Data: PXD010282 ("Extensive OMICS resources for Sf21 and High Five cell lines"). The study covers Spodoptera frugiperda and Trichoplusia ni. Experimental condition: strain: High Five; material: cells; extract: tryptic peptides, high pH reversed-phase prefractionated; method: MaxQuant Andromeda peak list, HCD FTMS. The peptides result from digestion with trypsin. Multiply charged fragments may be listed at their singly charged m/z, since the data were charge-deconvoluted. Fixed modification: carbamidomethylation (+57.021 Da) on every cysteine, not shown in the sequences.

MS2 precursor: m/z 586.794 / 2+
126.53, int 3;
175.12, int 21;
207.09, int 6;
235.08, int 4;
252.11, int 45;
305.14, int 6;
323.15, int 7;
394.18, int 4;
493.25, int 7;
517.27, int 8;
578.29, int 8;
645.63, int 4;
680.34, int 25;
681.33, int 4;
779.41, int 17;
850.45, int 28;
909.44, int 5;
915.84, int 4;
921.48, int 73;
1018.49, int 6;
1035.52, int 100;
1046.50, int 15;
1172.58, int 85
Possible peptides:
  HNAAVYGVADR (prob. 99%)
Molecular formula: C50H77N17O16; Monoisotopic mass: 1171.5734 Da; Bond coverage: 7 of 10; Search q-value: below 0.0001; Taxon: Trichoplusia ni; Neutral mass: 1171.573 Da; Residues whose order the peaks leave open: G7-D10
Peak identities: y1 (175.12); b2-NH3 (235.08); b2 (252.11); b3-H2O (305.14); b3 (323.15); b4 (394.18); b5 (493.25); y5 (517.27); p-NH3++ (578.29); y6 (680.34); y7 (779.41); y8 (850.45); y9 (921.48); y10-NH3 (1018.49); y10 (1035.52); p (1172.58)